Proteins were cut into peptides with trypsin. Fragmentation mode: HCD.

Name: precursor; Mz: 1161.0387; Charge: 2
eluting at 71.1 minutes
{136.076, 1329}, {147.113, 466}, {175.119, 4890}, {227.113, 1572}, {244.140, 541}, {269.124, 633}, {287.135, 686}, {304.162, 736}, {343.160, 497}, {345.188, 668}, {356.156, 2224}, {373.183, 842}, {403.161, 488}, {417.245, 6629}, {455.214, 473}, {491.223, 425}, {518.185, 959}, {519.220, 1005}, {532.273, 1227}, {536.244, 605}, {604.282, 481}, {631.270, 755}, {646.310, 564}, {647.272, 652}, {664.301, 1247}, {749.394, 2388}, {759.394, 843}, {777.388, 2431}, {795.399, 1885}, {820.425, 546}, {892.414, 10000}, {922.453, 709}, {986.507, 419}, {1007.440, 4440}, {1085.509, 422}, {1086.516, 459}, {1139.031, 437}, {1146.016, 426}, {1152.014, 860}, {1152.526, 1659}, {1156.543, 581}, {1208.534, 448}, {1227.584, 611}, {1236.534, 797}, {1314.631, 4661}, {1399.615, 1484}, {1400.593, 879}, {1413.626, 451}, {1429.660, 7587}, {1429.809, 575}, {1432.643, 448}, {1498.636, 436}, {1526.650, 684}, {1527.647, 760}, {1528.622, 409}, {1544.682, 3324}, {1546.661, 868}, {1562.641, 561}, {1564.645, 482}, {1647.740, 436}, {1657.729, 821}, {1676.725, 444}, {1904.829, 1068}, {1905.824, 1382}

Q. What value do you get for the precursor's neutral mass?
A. Computed: 2320.063 Da. Method: (m/z − 1.00728) × 2.

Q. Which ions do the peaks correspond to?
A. y1 (175.119); y2 (304.162); y3 (417.245); y4 (532.273); y5 (646.310); y6 (759.394); y7 (922.453); y8 (1085.509); y10 (1227.584); y11 (1314.631); y12 (1429.660); y13 (1544.682); b2 (244.140); b3 (373.183); b4 (536.244); b5 (664.301); b6 (777.388); b7 (892.414); b8 (1007.440); b11 (1236.534); b12 (1399.615); b16 (1904.829); y2-NH3 (287.135); y13-H2O (1526.650); y13-NH3 (1527.647); b2-NH3 (227.113); b3-NH3 (356.156); b4-NH3 (519.220); b5-NH3 (647.272); b14-H2O (1657.729); a3 (345.188); a6 (749.394); prec-H2O 2+ (1152.014); prec-NH3 2+ (1152.526); internal LND (343.160); immonium Y (136.076); y8 isotope (1086.516); b16 isotope (1905.824)

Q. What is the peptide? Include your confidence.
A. {"SREYQLN[Deamidated]DSAAYYLNDLER": "confident"}

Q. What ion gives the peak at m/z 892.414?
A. At m/z 892.414: b7, corresponding to the first 7 residues (SREYQLN), charge 1+.

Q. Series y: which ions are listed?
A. y1, y2, y3, y4, y5, y6, y7, y8, y10, y11, y12 and y13.